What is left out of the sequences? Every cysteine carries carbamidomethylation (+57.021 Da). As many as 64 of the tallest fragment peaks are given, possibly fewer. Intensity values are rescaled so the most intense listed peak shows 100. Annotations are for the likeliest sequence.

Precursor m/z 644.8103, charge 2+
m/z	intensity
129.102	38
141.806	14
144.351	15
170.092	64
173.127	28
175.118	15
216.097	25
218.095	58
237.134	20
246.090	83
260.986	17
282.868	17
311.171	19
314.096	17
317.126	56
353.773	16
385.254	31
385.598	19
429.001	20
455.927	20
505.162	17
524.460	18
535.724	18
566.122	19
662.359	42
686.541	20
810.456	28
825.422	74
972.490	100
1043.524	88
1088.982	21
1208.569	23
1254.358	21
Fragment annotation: 175.12 = y1 +R; 385.25 = y3 +PL; 662.36 = y5 +NY; 825.42 = y6 +Y; 972.49 = y7 +F; 1043.52 = y8 +A; 246.09 = b2 +NM; 317.13 = b3 +A; 218.10 = a2
Rank 1: NMAFYNYPLR
Chance of being right: 99%
Modifications: none | Matched intensity: 51% | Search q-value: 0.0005 | Protein: D-amino acid aminohydrolase (MSMEI_5982, I7FMA8) | Organism: Mycolicibacterium smegmatis | Precursor neutral mass: 1287.606 Da | Residues whose order the peaks leave open: N1-M2, N6-Y7, P8-L9

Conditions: In terms of species, the sample is from Mycolicibacterium smegmatis. The digestion used trypsin. Data were collected with HCD fragmentation on Orbitrap Fusion Lumos.